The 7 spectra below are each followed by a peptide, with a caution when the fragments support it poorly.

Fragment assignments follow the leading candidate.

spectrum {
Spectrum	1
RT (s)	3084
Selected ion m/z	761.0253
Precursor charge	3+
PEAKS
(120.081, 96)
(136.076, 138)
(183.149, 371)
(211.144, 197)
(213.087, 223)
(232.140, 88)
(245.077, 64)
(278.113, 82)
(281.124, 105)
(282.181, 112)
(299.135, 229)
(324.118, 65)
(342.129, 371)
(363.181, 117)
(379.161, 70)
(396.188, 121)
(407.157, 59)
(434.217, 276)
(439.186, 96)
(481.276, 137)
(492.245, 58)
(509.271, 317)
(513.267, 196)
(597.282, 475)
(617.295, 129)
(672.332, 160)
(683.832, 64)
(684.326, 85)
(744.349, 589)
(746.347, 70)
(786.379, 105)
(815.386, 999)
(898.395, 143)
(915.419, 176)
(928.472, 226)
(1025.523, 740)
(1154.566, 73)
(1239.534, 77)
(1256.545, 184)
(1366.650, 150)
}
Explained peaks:
120.081 → imm F
136.076 → imm Y
183.149 → int PI-CO
211.144 → int PI
213.087 → int PD
232.140 → y2
245.077 → int DE
278.113 → int YN
281.124 → b3-H2O
282.181 → int PIA
299.135 → b3
324.118 → int EPD-H2O
342.129 → int EPD
363.181 → y3
379.161 → b4-NH3
396.188 → b4
407.157 → int YNE
434.217 → y4
481.276 → a5
492.245 → b5-NH3
509.271 → b5
513.267 → y9^2+
597.282 → y5
617.295 → int PIYNE
672.332 → b6
683.832 → y12^2+
744.349 → y6
786.379 → b7
815.386 → y7
898.395 → b8-NH3
915.419 → b8
928.472 → y8
1025.523 → y9
1154.566 → y10
1256.545 → b11
1366.650 → y12
Leading candidate: PSNPIYNEPDEPIAFYAMGR 0.99

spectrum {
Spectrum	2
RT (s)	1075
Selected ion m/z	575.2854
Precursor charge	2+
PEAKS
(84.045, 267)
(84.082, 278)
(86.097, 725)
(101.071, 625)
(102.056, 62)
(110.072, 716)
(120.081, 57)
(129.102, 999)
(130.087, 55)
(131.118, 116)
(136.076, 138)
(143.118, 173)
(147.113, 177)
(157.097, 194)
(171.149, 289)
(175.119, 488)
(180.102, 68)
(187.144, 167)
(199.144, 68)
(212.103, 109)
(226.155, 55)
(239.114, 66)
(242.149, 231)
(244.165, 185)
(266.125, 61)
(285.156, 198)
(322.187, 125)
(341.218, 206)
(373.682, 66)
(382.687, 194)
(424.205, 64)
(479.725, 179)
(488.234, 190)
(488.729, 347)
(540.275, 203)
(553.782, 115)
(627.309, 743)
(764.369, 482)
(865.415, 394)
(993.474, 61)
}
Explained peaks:
84.045 → imm Q-NH3
86.097 → imm L/I
101.071 → imm Q
110.072 → imm H
129.102 → a1
136.076 → imm Y
157.097 → b1
175.119 → y1
239.114 → int TH
285.156 → b2
373.682 → y6-H2O^2+
382.687 → y6^2+
424.205 → y7-H2O^2+
488.234 → b8^2+
488.729 → y8-NH3^2+
540.275 → y4
627.309 → y5
764.369 → y6
865.415 → y7
993.474 → y8
Leading candidate: [+43.0058]-IQTHSTTYR 0.99

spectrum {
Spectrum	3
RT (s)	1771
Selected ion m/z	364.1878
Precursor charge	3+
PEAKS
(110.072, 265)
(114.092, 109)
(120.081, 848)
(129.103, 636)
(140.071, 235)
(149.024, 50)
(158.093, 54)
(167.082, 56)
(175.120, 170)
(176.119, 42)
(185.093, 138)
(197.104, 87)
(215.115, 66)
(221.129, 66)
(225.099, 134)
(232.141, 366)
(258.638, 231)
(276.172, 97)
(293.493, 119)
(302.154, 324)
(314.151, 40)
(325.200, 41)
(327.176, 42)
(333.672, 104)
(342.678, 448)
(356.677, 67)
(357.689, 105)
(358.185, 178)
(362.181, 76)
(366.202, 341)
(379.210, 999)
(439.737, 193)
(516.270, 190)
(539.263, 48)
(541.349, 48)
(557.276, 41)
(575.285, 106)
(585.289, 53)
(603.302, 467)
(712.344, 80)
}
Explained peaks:
110.072 → imm H
120.081 → imm F
158.093 → y1-NH3
175.120 → y1
185.093 → a2
197.104 → int SH-CO
215.115 → y2-NH3
225.099 → int SH
232.141 → y2
258.638 → y4^2+
276.172 → int FK
293.493 → y7^3+
302.154 → y5^2+
327.176 → y8^3+
356.677 → b6^2+
357.689 → y6-NH3^2+
358.185 → parent-H2O^3+
362.181 → y3-NH3
366.202 → y6^2+
379.210 → y3
439.737 → y7^2+
516.270 → y4
557.276 → b5-H2O
575.285 → b5
585.289 → y5-H2O
603.302 → y5
712.344 → b6
Leading candidate: [-17.0265]-QTFKSHFGR 0.99

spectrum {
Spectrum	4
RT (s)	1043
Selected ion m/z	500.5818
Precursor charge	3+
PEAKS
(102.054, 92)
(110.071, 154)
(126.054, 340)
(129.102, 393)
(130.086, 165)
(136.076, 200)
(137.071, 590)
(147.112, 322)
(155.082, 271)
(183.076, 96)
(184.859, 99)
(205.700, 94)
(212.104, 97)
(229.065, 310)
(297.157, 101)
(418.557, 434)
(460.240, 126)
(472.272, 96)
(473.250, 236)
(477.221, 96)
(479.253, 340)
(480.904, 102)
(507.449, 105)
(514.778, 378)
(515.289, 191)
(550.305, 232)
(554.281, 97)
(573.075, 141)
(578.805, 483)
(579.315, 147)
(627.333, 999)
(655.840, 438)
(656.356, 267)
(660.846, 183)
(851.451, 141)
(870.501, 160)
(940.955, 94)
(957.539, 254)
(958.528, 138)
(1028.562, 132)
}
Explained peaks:
102.054 → imm E
129.102 → y1-H2O
130.086 → y1-NH3
147.112 → y1
155.082 → int GP
183.076 → b2-CH4SO
212.104 → int PN
229.065 → b2-H2O
297.157 → int PGAA
418.557 → y13^3+
479.253 → y9^2+
514.778 → y10^2+
550.305 → y11^2+
578.805 → y12^2+
627.333 → y13^2+
655.840 → y14^2+
1028.562 → y10
Leading candidate: [+42.0106]-M[+15.9949]GPGAASGGERPNLK 0.99

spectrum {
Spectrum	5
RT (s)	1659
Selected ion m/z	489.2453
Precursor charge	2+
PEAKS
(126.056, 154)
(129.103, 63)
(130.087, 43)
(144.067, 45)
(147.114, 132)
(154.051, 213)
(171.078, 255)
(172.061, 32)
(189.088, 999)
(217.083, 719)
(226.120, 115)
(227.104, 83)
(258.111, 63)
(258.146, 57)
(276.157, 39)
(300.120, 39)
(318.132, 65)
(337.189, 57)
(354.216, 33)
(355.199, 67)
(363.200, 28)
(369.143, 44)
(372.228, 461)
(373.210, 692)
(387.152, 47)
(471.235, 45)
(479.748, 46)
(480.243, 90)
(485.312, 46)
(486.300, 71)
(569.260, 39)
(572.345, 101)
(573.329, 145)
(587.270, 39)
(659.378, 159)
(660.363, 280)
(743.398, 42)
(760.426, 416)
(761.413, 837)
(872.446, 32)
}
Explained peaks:
129.103 → y1-H2O
130.087 → y1-NH3
147.114 → y1
189.088 → a2
217.083 → b2
227.104 → int PQ[+0.9840]
258.146 → y2-H2O
276.157 → y2
300.120 → b3-H2O
318.132 → b3
355.199 → y3-H2O
373.210 → y3
387.152 → b4-H2O
480.243 → parent-H2O^2+
486.300 → y4
573.329 → y5
587.270 → b6-H2O
660.363 → y6
743.398 → y7-H2O
761.413 → y7
872.446 → y8-H2O
Leading candidate: SETSSLPQ[+0.9840]K 0.99

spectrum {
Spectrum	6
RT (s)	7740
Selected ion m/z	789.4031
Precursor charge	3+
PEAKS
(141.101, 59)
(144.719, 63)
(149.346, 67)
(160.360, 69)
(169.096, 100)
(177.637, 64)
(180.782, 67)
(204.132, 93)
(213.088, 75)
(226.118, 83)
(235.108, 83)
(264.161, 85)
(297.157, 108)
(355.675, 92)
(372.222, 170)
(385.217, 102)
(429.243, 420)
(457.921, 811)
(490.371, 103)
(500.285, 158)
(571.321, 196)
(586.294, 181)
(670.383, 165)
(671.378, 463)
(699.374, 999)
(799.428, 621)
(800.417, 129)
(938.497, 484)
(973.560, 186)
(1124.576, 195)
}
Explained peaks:
141.101 → int PA-CO
169.096 → int PA
204.132 → y2
226.118 → int AGP
297.157 → int PAAG
372.222 → y4
385.217 → b3
429.243 → y5
500.285 → y6
571.321 → y7
586.294 → b5
670.383 → y8
671.378 → a6
699.374 → b6
799.428 → y9
938.497 → b9
1124.576 → b11
Leading candidate: RVENSIPAAGETQ[+0.9840]NVEVAAGPAGK 0.55 / RVENSIPAAGETQN[+0.9840]VEVAAGPAGK 0.45

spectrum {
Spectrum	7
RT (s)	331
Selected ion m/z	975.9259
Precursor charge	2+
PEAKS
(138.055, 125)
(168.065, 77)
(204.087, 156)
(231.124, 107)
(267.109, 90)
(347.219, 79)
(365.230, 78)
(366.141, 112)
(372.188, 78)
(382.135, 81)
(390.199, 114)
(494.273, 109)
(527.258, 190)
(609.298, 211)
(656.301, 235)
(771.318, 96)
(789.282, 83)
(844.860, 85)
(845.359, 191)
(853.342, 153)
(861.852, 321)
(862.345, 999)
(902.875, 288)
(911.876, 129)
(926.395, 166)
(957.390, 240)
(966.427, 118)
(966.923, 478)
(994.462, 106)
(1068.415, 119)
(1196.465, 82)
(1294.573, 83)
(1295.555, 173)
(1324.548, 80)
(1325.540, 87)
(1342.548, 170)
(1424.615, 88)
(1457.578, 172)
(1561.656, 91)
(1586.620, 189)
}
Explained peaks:
267.109 → int HE
347.219 → b3-H2O
365.230 → b3
372.188 → y3-H2O
382.135 → int HED
390.199 → y3
494.273 → b4
527.258 → y4
609.298 → b5
656.301 → y5
845.359 → b14^2+
853.342 → y14-H2O^2+
862.345 → y14^2+
902.875 → b15^2+
926.395 → y15^2+
957.390 → y8
966.923 → parent-H2O^2+
994.462 → b8
1068.415 → y9-NH3
1295.555 → b11
1324.548 → y11-H2O
1342.548 → y11
1457.578 → y12
1561.656 → b13
1586.620 → y13
Leading candidate: VKHEDQQ[+0.9840]QGEDEHQDK 0.40 / VKHEDQ[+0.9840]QQGEDEHQDK 0.40 / VKHEDQQQ[+0.9840]GEDEHQDK 0.20

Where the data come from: Biological source: Homo sapiens. The protease here was trypsin. Precursors were fragmented using HCD.